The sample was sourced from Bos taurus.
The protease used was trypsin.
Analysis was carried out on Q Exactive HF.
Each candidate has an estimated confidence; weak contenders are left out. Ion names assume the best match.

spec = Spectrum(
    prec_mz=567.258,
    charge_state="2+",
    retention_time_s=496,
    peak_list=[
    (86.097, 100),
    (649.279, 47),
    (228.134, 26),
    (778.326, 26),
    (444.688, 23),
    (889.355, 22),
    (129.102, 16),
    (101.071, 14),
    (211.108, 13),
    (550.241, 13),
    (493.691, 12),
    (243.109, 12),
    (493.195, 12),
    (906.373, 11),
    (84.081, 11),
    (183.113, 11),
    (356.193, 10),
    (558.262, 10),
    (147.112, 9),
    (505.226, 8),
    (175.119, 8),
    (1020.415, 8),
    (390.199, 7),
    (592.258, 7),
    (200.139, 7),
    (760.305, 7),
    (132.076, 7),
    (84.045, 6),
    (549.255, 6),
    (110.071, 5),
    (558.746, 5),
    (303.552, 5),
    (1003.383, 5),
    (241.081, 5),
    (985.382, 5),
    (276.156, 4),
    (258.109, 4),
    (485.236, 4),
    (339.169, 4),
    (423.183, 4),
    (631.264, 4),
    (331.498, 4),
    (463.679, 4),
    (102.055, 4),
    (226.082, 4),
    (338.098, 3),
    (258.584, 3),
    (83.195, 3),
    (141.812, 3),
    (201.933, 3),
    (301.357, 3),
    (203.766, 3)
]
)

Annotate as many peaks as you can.
147.112: y1 | 276.156: y2 | 390.199: y3 | 505.226: y4 | 592.258: y5 | 649.279: y6 | 778.326: y7 | 906.373: y8 | 1020.415: y9 | 228.134: b2 | 356.193: b3 | 485.236: b4 | 129.102: y1-H2O | 631.264: y6-H2O | 760.305: y7-H2O | 889.355: y8-NH3 | 444.688: y8-H2O^2+ | 211.108: b2-NH3 | 339.169: b3-NH3 | 200.139: a2 | 558.746: prec-NH3^2+ | 243.109: NQ internal | 258.109: QE internal | 84.045: imm. E-H2O | 84.081: imm. K-NH3 | 86.097: imm. L/I | 101.071: imm. Q | 102.055: imm. E

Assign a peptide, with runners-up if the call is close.
INQEGSDNEK 99%

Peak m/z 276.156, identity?
m/z 276.156 is assigned as y2, that is, the last 2 residues (EK), charge 1+.

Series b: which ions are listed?
b2, b3 and b4.

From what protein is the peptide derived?
Hook microtubule tethering protein 3 (HOOK3, A0A3Q1LF92), residues 479 to 488.

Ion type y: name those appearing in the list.
y1, y2, y3, y4, y5, y6, y7, y8 and y9.